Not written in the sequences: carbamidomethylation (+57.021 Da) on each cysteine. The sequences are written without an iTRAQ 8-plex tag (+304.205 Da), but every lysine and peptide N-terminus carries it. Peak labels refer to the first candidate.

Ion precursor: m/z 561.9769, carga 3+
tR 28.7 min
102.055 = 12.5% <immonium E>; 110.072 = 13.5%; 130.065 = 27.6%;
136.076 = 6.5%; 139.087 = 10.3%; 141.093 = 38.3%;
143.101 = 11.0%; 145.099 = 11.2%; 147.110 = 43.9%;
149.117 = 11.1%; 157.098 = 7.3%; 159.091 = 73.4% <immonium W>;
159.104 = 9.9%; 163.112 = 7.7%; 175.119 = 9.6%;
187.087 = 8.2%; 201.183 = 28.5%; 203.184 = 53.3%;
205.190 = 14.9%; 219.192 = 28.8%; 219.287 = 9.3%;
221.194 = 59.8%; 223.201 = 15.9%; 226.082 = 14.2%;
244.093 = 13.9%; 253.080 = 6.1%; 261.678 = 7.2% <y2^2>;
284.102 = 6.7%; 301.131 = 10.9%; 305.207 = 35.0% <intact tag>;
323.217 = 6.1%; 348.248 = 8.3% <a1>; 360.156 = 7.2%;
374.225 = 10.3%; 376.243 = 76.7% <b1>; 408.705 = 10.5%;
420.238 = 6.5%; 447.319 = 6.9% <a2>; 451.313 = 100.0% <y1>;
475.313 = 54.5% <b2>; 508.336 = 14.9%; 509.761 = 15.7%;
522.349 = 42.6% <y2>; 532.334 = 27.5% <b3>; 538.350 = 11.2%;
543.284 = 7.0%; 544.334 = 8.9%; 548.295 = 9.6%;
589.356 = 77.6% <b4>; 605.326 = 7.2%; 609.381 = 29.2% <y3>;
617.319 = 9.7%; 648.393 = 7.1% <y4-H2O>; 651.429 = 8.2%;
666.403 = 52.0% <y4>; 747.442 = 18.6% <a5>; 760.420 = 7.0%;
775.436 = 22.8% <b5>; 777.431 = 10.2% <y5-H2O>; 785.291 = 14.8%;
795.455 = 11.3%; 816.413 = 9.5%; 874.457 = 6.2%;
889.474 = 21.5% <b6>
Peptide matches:
  AVGGWNEGSAK (0.99)
Monoisotopic mass: 1682.9201 Da
Explained intensity: 51%
Backbone bonds with an ion: 10 of 10
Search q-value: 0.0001
Measured neutral mass: 1682.909 Da
Cleavage: one end was not made by the enzyme

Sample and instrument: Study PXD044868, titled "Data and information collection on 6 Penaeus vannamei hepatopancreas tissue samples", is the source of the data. The sample is from Penaeus vannamei. Conditions of this sample: material: hepatopancreas; treatment: white spot syndrome virus infection; time: 12 h post infection. Proteins were cut into peptides with trypsin. The experiment used Q Exactive HF as its mass spectrometer.